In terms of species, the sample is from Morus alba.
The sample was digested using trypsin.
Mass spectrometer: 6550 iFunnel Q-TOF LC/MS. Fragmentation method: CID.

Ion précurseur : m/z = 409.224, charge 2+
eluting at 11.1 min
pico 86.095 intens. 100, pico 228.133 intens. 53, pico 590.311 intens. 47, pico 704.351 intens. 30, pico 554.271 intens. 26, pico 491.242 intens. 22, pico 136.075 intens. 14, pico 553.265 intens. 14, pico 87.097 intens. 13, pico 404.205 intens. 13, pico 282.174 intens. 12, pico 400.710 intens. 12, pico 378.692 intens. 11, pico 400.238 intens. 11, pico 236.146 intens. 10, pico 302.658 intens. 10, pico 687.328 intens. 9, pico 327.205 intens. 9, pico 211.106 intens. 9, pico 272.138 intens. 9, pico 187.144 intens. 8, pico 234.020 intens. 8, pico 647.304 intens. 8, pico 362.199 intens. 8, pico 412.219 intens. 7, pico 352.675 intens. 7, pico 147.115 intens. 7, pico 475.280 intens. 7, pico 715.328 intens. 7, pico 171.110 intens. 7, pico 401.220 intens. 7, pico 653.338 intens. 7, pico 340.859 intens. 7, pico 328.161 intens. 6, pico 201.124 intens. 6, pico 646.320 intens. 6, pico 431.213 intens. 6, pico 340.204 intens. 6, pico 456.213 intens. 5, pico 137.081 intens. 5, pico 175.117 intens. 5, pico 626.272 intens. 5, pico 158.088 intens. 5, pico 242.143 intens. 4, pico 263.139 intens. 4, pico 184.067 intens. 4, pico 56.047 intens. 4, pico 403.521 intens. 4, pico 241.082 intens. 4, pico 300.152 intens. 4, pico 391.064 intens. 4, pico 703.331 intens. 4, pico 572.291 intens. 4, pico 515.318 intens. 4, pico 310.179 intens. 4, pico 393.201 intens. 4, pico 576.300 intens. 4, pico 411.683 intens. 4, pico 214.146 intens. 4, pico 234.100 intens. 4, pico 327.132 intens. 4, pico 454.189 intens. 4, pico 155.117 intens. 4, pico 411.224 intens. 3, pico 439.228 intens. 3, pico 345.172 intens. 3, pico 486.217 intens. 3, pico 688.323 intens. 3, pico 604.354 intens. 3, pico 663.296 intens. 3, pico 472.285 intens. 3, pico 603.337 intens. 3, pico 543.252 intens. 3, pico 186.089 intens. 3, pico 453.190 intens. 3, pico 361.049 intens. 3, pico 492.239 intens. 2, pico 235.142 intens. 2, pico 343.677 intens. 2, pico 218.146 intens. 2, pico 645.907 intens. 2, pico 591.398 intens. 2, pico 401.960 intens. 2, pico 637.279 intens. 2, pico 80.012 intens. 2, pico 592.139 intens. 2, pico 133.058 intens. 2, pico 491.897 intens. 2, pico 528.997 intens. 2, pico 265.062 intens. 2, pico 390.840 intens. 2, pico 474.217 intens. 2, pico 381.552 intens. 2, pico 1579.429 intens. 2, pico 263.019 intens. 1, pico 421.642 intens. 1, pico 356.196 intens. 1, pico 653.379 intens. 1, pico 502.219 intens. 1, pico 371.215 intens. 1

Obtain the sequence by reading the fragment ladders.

The precursor's neutral mass is 816.433 Da, given m/z 409.224 and charge 2+.

y series, C-terminal end first, starting from the mass of water plus a proton (19.018):
y1 147.115: +128.097 = K
y3 362.199: +215.084 = a gap that may be N + T, or Q + S (this step gives no order)
y4 491.242: +129.043 = E
y5 590.311: +99.069 = V
y6 704.351: +114.040 = N
What remains between the final y ion and the whole peptide (MH+)? 113.09 = L/I

The b ladder begins at 1.007 (a proton) and is read from the N-terminus:
b2 228.133: +227.126 = a gap that may be A + R, or L/I + N, or Q + V (this step gives no order)
b3 327.205: +99.072 = V

From these steps alone: LNVE(215.084 Da)K. Mass does not tell L from I, so L stands for either.

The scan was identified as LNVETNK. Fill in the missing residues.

- TN: calculated 215.091, observed 215.084
The peptide's calculated mass is 816.434 Da.

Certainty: 0.90
Annotation: {"147.115": "y1", "362.199": "y3", "491.242": "y4", "590.311": "y5", "704.351": "y6", "352.675": "y6^2", "228.133": "b2", "327.205": "b3", "345.172": "y3-NH3", "474.217": "y4-NH3", "572.291": "y5-H2O", "687.328": "y6-NH3", "343.677": "y6-H2O^2", "211.106": "b2-NH3", "310.179": "b3-NH3", "400.710": "p-NH3^2", "86.095": "imm L/I"}